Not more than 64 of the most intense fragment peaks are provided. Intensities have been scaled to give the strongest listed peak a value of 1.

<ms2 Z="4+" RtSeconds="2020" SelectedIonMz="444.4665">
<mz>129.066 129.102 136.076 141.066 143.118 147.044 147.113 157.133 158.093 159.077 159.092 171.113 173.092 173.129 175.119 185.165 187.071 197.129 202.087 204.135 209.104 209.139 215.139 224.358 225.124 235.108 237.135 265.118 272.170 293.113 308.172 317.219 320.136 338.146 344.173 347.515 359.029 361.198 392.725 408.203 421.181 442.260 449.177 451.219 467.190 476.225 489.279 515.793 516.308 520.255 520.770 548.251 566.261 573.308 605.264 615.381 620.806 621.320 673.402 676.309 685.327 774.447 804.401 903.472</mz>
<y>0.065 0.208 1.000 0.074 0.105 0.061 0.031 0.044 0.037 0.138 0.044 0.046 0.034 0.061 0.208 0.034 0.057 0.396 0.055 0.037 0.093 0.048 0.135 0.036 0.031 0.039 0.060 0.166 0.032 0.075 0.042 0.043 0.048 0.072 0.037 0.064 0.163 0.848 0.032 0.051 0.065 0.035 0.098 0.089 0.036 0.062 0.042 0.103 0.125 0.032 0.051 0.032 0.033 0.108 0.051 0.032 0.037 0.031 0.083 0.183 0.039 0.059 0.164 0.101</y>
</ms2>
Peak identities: 136.076: Y immonium; 158.093: y1-NH3; 159.092: W immonium; 175.119: y1; 209.104: int AH; 209.139: int HV-CO; 215.139: a2; 225.124: b2-H2O; 237.135: int HV; 265.118: int YE-CO; 293.113: int YE; 308.172: int AHV; 320.136: int EAH-H2O; 338.146: int EAH; 344.173: y2-NH3; 347.515: y8+++; 361.198: y2; 467.190: int EEAH; 476.225: y3; 520.770: y8++; 605.264: y4; 620.806: y10++; 676.309: y5; 685.327: y11++; 804.401: y6; 903.472: y7
Possible identities:
1) ELYEEAHVKAEDWR 99%
Modified residues: none
Chemical formula: C79H115N21O26
Calculated monoisotopic mass: 1773.8322 Da
Matched intensity: 57%
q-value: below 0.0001
Species: Streptomyces peucetius

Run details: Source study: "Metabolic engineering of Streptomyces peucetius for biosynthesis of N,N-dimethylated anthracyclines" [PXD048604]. The sample derives from Streptomyces peucetius subsp. caesius. Enzyme used for proteolysis: trypsin. The instrument was Q Exactive HF, and the fragmentation method was HCD.